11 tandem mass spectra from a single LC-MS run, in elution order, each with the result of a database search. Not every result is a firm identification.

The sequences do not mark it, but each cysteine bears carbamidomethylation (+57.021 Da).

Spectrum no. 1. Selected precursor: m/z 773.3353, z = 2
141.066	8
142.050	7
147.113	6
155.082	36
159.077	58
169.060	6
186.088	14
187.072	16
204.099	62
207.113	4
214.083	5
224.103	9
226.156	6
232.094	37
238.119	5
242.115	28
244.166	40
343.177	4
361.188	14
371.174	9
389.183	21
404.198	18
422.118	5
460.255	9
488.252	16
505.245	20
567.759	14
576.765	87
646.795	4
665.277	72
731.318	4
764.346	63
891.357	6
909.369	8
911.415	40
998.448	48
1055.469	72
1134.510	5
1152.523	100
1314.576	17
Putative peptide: no peptide assigned

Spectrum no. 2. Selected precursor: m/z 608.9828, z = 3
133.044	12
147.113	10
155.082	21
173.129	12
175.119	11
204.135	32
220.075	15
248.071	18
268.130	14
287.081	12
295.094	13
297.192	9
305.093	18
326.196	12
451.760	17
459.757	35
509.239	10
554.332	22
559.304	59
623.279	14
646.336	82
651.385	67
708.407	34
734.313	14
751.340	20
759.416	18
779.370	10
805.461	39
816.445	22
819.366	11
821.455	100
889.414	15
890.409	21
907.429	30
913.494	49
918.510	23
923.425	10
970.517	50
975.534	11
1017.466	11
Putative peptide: no confident match
Part of the spectrum fits: CSGPGLSPGMVR [z=2] - 175.119 (y_1); 248.071 (b_2); 305.093 (b_3); 559.304 (y_5); 646.336 (y_6); 759.416 (y_7); 816.445 (y_8); 913.494 (y_9); 970.517 (y_10)

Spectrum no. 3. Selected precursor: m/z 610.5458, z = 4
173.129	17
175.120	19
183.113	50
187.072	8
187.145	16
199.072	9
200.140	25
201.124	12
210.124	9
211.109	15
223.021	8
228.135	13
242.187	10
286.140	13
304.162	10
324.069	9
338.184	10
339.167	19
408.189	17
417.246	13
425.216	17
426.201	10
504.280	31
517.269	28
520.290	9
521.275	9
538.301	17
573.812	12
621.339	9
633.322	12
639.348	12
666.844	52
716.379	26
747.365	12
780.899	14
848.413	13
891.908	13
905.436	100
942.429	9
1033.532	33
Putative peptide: unassigned

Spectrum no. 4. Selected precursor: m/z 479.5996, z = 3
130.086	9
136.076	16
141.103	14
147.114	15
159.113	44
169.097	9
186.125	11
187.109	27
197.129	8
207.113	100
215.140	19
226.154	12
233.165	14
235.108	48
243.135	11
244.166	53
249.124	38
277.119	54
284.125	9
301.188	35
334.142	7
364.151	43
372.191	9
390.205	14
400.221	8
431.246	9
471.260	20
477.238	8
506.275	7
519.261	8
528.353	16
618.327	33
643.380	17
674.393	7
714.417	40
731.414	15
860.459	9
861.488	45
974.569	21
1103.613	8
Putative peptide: unknown

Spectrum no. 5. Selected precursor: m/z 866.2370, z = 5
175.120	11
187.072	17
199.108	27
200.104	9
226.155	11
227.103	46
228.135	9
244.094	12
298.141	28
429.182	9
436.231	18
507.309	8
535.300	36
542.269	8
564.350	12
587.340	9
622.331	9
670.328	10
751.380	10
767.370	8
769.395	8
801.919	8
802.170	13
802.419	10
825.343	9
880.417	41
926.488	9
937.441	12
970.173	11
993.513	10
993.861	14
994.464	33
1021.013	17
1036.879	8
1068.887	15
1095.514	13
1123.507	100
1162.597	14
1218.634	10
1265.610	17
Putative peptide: unknown

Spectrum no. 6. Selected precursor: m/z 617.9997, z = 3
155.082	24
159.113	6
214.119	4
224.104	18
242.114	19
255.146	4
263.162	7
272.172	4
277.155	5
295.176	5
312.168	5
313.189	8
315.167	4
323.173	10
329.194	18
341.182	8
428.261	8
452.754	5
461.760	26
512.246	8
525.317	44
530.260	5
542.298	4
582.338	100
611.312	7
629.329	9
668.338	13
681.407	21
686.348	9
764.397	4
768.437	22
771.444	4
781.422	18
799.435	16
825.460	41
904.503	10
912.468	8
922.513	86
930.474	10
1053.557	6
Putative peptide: SGLGSQVGLMPGSVGPVGPR
How sure: very strong
Lower-ranked matches: none found
Molecular formula: C79H134N24O25S
Bond coverage: 14 of 19
Species: Mus musculus
Peak assignments:
155.082	24	int PG
159.113	6	none
214.119	4	none
224.104	18	int PGS-H2O
242.114	19	int PGS
255.146	4	y_2-NH3
263.162	7	y_5^2
272.172	4	y_2
277.155	5	none
295.176	5	none
312.168	5	y_3-NH3
313.189	8	none
315.167	4	b_4
323.173	10	none
329.194	18	y_3
341.182	8	int PGSV
428.261	8	y_4
452.754	5	y_10-H2O^2
461.760	26	y_10^2
512.246	8	b_6-H2O
525.317	44	y_5
530.260	5	b_6
542.298	4	none
582.338	100	y_6
611.312	7	b_7-H2O
629.329	9	b_7
668.338	13	b_8-H2O
681.407	21	y_7
686.348	9	b_8
764.397	4	none
768.437	22	y_8
771.444	4	none
781.422	18	b_9-H2O
799.435	16	b_9
825.460	41	y_9
904.503	10	y_10-H2O
912.468	8	b_10-H2O
922.513	86	y_10
930.474	10	b_10
1053.557	6	y_11

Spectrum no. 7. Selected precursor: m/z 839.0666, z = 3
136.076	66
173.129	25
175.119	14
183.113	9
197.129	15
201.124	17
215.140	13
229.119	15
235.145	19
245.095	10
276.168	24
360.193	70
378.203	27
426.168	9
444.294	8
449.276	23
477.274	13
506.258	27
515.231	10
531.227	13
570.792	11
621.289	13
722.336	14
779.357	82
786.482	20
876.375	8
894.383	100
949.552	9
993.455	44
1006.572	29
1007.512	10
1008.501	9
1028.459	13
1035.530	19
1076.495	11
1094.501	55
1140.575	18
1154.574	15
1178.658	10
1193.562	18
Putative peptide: ITYVPM[Oxidation]TGGAPSMVTVDGTDTETR
How sure: weak
Lower-ranked matches: ITYVPMTGGAPSM[Oxidation]VTVDGTDTETR - weak
The site of the modification is ambiguous.
Species: Mus musculus
Peak assignments (first sequence):
136.076	66	imm Y
173.129	25	int VT-CO
175.119	14	y_1
183.113	9	int VT-H2O
197.129	15	b_2-H2O
201.124	17	int VT
215.140	13	b_2
229.119	15	none
235.145	19	none
245.095	10	int PM[Oxidation]
276.168	24	y_2
360.193	70	b_3-H2O
378.203	27	b_3
426.168	9	none
444.294	8	none
449.276	23	a_4
477.274	13	b_4
506.258	27	y_4
515.231	10	none
531.227	13	int PM[Oxidation]TGGA
570.792	11	none
621.289	13	y_5
722.336	14	y_6
779.357	82	y_7
786.482	20	none
876.375	8	y_8-H2O
894.383	100	y_8
949.552	9	none
993.455	44	y_9
1006.572	29	none
1007.512	10	none
1008.501	9	none
1028.459	13	none
1035.530	19	none
1076.495	11	y_10-H2O
1094.501	55	y_10
1140.575	18	none
1154.574	15	none
1178.658	10	none
1193.562	18	y_11

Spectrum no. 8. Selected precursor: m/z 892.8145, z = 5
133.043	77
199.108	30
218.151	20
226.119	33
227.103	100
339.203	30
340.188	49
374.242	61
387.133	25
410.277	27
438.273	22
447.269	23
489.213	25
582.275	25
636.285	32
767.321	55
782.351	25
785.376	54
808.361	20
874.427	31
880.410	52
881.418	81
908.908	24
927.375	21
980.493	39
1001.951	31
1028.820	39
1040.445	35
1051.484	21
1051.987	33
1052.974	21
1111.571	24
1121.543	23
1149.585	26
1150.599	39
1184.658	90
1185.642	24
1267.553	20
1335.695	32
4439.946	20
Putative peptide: ISCQFMLCPELPPNCIEAVVVADSCPQCGQVGCVHSGRK
How sure: strong
Lower-ranked matches: none found
Molecular formula: C185H299N55O59S7
Bond coverage: 10 of 38
Species: Mus musculus
Peak assignments:
133.043	77	imm C(cam)
199.108	30	none
218.151	20	none
226.119	33	none
227.103	100	none
339.203	30	none
340.188	49	int PEL
374.242	61	none
387.133	25	int CPE
410.277	27	none
438.273	22	none
447.269	23	y_4
489.213	25	b_4
582.275	25	int PPNCI
636.285	32	b_5
767.321	55	b_6
782.351	25	none
785.376	54	y_14^2
808.361	20	none
874.427	31	none
880.410	52	b_7
881.418	81	none
908.908	24	y_16^2
927.375	21	none
980.493	39	none
1001.951	31	y_18^2
1028.820	39	none
1040.445	35	b_8
1051.484	21	y_19^2
1051.987	33	y_19^2 13C
1052.974	21	none
1111.571	24	none
1121.543	23	none
1149.585	26	none
1150.599	39	none
1184.658	90	none
1185.642	24	none
1267.553	20	none
1335.695	32	none
4439.946	20	none

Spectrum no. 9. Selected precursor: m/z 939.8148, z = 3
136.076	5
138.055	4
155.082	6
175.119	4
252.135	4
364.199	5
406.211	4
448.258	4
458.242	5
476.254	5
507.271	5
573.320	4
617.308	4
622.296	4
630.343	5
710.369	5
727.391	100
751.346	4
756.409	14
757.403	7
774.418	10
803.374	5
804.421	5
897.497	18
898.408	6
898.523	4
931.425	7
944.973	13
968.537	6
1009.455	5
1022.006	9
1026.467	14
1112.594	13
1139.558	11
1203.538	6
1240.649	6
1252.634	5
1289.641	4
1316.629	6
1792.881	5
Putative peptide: no peptide assigned
Part of the spectrum fits: GFTGLQGLPGPPGPNGEQGSAGIPGPFGPR [z=3] - 175.119 (y_1); 727.391 (y_7); 774.418 (b_8); 897.497 (y_9); 968.537 (y_10); 1240.649 (y_13)

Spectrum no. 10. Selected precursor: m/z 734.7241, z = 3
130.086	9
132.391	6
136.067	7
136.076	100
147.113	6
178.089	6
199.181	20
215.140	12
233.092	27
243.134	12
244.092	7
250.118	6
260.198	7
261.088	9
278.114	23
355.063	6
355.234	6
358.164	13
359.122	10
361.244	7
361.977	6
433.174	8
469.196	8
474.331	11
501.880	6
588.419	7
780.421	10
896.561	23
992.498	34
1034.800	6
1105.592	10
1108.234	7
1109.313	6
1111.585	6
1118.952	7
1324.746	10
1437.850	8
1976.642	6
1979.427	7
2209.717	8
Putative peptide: unknown

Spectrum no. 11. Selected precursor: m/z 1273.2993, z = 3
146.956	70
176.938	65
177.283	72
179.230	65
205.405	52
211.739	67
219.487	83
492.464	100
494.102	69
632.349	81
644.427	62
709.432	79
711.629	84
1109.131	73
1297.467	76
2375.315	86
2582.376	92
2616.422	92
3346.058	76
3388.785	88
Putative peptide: unassigned

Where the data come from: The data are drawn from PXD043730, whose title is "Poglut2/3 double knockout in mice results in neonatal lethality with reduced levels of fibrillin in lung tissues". This one is from Mus musculus. The study tests how loss of POGLUT2/3-mediated O-glucosylation affects fibrillins and other extracellular matrix proteins in mice. Primary fibroblasts from Poglut2/3 double knockout and wild-type mice were cultured, and conditioned medium and deposited extracellular matrix were analysed by glycoproteomics and label-free proteomics. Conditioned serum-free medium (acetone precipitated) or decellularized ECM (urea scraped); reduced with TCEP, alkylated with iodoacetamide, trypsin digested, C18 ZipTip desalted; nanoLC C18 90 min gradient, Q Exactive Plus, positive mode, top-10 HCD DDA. The enzyme used for digestion was trypsin. Tandem mass spectra were obtained by HCD.